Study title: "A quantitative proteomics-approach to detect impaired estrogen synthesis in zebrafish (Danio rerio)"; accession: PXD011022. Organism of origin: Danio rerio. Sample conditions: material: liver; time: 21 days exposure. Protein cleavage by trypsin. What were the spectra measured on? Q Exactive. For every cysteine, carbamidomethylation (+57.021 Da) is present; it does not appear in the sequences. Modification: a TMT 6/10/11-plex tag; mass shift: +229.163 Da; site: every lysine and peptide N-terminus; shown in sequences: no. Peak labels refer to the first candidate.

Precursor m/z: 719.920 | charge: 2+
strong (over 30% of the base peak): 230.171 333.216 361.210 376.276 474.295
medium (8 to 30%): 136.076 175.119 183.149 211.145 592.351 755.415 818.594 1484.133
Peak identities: y1+ (376.28), y3+ (592.35), y4+ (755.42), b1+ (361.21), b2+ (474.30), a1+ (333.22), LP-CO internal (183.15), LP internal (211.15), imm. Y (136.08), intact tag (230.17)
Sequences that fit:
  MLPIYSEK (very high)
Modified residues: only the fixed ones
Formula: C61[13C]8H113N11[15N]2O17S
Calculated monoisotopic mass: 1437.8307 Da
Cleavages seen: 5 of 7
Order not fixed by the main ion series: P3-I4, S6-E7